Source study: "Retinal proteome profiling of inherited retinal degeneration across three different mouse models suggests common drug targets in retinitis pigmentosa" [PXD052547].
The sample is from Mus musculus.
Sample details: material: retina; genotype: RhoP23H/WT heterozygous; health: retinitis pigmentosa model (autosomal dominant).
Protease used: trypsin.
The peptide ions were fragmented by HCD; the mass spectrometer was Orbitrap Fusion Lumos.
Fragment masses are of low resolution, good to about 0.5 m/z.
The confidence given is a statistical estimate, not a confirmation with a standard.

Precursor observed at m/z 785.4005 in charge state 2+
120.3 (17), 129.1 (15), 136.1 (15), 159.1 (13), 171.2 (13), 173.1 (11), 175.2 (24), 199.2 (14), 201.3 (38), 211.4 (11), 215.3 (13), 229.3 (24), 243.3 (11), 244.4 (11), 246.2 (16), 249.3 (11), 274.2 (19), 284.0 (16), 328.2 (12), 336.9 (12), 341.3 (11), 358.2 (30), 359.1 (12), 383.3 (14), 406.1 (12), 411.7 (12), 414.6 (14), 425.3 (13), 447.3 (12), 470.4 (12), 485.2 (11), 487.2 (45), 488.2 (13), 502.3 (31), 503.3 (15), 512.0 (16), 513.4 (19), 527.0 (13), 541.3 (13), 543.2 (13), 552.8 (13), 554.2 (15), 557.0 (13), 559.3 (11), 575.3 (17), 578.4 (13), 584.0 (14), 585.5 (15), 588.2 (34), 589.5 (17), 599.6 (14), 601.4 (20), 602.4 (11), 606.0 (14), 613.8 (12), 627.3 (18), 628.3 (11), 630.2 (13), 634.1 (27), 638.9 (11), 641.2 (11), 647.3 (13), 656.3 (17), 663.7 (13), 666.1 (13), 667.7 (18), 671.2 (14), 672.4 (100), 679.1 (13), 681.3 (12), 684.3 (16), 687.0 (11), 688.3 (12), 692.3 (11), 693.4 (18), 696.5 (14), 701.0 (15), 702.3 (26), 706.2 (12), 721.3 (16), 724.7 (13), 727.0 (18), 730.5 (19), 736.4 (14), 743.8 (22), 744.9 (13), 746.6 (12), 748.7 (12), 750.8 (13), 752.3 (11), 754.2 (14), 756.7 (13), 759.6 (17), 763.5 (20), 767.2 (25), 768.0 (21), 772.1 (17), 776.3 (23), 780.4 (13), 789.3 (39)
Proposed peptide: DLEEFFSTVGK[Carbamyl]VR
Estimated confidence: strong, 90%
Modifications: carbamylation on K11 | Calculated monoisotopic mass: 1568.7835 Da | Cleavages seen: 9 of 12 | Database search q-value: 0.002 | Protein's organism: Mus musculus | Stretches of unproven order: D1-E3, G10-K11
Ions assigned: 175.2 [y1] | 274.2 [y2] | 502.3 [y4] | 601.4 [y5] | 702.3 [y6] | 789.3 [y7] | 358.2 [b3] | 487.2 [b4] | 634.1 [b5] | 201.3 [a2] | 488.2 [b4 13C]